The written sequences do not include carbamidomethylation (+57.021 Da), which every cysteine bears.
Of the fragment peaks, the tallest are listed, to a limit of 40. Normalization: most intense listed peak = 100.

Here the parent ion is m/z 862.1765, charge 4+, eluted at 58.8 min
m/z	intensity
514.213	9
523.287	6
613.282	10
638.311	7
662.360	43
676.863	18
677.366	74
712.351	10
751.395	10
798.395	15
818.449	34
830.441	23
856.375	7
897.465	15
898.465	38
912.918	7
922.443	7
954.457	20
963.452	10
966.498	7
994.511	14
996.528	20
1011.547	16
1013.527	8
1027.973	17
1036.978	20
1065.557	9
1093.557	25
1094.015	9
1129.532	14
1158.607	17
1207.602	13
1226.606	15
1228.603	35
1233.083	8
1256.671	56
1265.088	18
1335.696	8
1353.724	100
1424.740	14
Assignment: ILDFLSHQPESCHM[Oxidation]LTFILDDVGVPLNYR (confidence 0.90)
Modified residues: oxidation on M14; Molecular formula: C155H237N39O46S2; Monoisotopic mass: 3444.6846 Da; Protein match: catalase (PPAR00522_LOCUS17514, A0A7S0VC05); Location: 59-87; Order taken from the database: I1-M14, I18-D21, G23-V24, P25-R29
Fragment assignments: y5 (662.360), y7 (818.449), b14^2+ (856.375), b15^2+ (912.918), b16^2+ (963.452), b17^2+ (1036.978), b21^2+ (1265.088), b17-H2O^2+ (1027.973)

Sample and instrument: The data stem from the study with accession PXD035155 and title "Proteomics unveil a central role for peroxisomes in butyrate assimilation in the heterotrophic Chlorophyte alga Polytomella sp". The sample analysed here came from Polytomella sp. SAG 198.80. Sample details: strain: SAG 198.80; material: cells; medium: HBP medium with butyrate (1 gC/L); time: exponential growth phase. Cleavage enzyme: trypsin. Mass spectrometer: Q Exactive HF.